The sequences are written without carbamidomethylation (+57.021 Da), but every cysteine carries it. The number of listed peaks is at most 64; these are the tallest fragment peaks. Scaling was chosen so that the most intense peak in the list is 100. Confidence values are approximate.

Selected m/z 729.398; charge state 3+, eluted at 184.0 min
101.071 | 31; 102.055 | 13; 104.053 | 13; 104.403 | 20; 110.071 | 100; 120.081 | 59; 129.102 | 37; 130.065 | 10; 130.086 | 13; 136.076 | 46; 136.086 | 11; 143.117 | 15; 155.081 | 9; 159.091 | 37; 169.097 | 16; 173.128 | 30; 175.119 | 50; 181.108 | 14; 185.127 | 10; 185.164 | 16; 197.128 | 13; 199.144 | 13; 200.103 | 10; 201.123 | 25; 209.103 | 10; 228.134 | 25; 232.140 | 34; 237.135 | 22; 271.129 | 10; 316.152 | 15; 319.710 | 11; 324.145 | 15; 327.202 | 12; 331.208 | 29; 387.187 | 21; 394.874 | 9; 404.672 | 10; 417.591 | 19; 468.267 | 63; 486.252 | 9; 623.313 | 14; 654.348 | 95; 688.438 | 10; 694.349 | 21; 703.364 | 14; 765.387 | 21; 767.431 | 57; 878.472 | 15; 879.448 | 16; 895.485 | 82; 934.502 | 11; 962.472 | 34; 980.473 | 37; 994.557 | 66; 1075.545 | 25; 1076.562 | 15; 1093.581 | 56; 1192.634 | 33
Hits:
- VTDAVHAAGGTIVVQLWHVGR 0.99
Chemical formula: C98H156N30O27; Theoretical neutral mass: 2185.1756 Da; Explained intensity: 69%; Bond coverage: 16 of 20; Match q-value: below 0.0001; From protein: Oxidoreductase, FAD/FMN dependent (L490_1540, A0ABR4R986); Position in protein: 83-103; Organism: Bordetella bronchiseptica; Precursor neutral mass: 2185.172 Da; Order not fixed by the main ion series: V1-T2, G9-T11, I12-V13
Peak assignments: immonium H (110.071), y5 (654.348), y7 (895.485), y8 (994.557), y4 (468.267), y6 (767.431), y1 (175.119), immonium W (159.091), b11 (980.473), y2 (232.140), b11-H2O (962.472), b13 (1192.634), immonium Q (101.071), a2 (173.128), y3 (331.208), b12-H2O (1075.545), int VQ (228.134), b2 (201.123), int VH (237.135), b8 (765.387), b4 (387.187), b7 (694.349), y7-NH3 (878.472), int WH (324.145), b3 (316.152), b6 (623.313), int HA-CO (181.108), int VV (199.144), int VVQ (327.202), int HA (209.103), int AAG (200.103), b5 (486.252)

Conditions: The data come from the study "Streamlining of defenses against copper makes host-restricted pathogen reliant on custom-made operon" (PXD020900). Sample origin: Bordetella bronchiseptica. Sample conditions: material: cells; medium: Stainer-Scholte medium. Enzymatic digestion was performed using trypsin. Source instrument: Q Exactive.